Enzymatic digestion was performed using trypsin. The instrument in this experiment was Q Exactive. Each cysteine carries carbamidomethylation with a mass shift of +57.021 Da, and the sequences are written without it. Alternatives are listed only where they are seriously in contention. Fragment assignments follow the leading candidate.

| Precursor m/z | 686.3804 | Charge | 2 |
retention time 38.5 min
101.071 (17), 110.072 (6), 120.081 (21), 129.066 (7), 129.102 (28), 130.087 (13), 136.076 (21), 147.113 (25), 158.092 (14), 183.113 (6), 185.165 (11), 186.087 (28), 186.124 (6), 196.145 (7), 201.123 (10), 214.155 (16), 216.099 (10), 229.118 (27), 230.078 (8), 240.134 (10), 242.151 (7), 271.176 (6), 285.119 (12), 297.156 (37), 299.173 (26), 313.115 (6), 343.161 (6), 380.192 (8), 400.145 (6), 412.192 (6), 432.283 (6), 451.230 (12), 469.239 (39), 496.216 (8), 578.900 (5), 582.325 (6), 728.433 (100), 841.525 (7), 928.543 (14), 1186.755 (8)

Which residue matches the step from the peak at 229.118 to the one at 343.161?
The spacing comes out at 114.043. That corresponds to asparagine (N), residue mass 114.043.

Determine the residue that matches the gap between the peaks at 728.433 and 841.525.
Peak-to-peak difference 113.092; matches leucine or isoleucine (L/I), residue mass 113.084.

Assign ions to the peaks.
101.071 (Q immonium) | 129.102 (y_1-H2O) | 130.087 (y_1-NH3) | 147.113 (y_1) | 201.123 (a_2) | 229.118 (b_2) | 297.156 (internal PAQ) | 343.161 (b_3) | 432.283 (y_4) | 469.239 (internal PAQTA) | 582.325 (internal PAQTAI) | 728.433 (y_7) | 841.525 (y_8) | 928.543 (y_9)

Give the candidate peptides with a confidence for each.
IDNTSLPAQTAIK
Certainty: 0.99

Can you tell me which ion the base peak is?
The annotation at m/z 728.433 is y_7, which stands for the last 7 residues (PAQTAIK), charge 1+.